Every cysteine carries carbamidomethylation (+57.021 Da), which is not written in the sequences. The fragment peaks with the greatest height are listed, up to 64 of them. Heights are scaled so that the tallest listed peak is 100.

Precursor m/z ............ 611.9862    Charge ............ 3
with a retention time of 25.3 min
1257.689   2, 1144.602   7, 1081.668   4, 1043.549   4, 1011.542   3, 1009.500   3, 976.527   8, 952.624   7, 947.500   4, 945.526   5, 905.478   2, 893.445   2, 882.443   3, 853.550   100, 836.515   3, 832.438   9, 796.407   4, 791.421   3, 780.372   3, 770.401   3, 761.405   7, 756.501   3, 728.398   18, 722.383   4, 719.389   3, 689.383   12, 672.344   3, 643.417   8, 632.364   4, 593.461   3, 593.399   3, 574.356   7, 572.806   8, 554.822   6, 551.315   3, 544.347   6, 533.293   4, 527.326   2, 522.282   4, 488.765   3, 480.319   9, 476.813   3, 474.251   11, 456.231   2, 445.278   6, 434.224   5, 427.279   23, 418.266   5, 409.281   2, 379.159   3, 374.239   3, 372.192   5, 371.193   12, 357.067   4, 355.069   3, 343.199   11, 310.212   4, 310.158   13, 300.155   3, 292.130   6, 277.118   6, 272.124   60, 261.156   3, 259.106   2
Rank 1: SFGSPTITK[Biotin]DGVTVAK
Probability: 90%
Modified residues: biotinylation on K9 | Calculated mass: 1832.9342 Da | Matched intensity: 17% | Backbone bonds with an ion: 8 of 15 | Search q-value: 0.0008 | Residues whose order the peaks leave open: S1-G3, P5-T6, G11-V12, T13-K16
Peaks accounted for: {"292.130": "b3", "379.159": "b4", "418.266": "y4", "522.282": "y8²⁺", "572.806": "y9²⁺", "574.356": "y6", "689.383": "y7", "719.389": "y12-H2O²⁺", "728.398": "y12²⁺", "791.421": "y14-H2O²⁺", "1043.549": "y8", "1144.602": "y9", "1257.689": "y10"}

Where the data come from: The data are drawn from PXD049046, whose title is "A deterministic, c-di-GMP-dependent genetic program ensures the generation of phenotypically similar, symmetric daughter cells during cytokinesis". Sample species: Myxococcus xanthus. Protease: trypsin. Fragmentation was carried out by HCD, with Orbitrap Exploris 480 as the instrument.